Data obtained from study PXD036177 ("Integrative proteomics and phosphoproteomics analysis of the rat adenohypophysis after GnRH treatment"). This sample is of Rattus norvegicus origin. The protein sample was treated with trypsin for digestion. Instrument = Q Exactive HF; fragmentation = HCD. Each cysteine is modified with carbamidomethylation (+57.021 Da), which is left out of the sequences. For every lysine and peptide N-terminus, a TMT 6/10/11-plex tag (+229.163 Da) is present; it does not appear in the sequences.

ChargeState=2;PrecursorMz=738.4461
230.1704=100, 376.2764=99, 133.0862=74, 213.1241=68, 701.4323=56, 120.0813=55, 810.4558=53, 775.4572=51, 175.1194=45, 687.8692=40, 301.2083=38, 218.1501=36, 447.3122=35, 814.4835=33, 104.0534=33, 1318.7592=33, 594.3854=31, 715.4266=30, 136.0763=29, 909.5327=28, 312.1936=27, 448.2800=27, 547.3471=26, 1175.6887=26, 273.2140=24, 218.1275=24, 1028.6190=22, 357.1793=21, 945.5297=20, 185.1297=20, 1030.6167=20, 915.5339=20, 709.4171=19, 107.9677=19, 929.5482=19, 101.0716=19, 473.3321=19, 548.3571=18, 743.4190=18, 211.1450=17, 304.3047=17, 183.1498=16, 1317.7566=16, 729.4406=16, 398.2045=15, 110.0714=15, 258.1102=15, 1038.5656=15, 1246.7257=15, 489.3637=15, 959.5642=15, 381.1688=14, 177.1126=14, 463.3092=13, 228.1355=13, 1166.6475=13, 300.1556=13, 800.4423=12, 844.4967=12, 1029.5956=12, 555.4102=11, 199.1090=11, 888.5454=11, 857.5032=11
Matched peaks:
175.1194: y1
701.4323: y7
929.5482: y9
1028.6190: y10
1175.6887: y11
301.2083: b1
448.2800: b2
547.3471: b3
775.4572: b5
888.5454: b6
1030.6167: b8
273.2140: a1
729.4406: p-H2O^2
300.1556: int(DLA)
120.0813: immonium F
230.1704: cleaved tag
Proposed sequence: AFVIDLAALASR (very high)
Mods: only the fixed ones | Elemental formula: C65[13C]4H115N16[15N]O18 | Monoisotopic mass: 1474.8711 Da | Mass error: +4.5 ppm | Intensity explained: 32% | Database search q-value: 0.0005 | Measured neutral mass: 1474.878 Da | Specificity: one end was not made by the enzyme | Stretches of unproven order: I4-D5, L9-S11